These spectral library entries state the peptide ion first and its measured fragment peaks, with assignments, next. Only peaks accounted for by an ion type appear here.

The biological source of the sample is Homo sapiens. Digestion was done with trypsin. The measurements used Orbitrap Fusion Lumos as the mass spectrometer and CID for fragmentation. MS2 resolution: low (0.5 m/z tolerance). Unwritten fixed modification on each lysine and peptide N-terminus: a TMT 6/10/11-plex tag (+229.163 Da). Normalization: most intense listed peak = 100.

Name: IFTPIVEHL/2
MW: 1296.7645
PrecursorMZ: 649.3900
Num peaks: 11
269.10 12 y2
398.03 8 y3
479.07 10 y4-H2O
497.15 8 y4
583.86 98 b8++
591.11 15 b3
640.42 100 precursor-H2O++
801.31 27 b5
900.42 26 b6
1029.48 70 b7
1030.56 19 b7 iso1
Estimated confidence: fairly high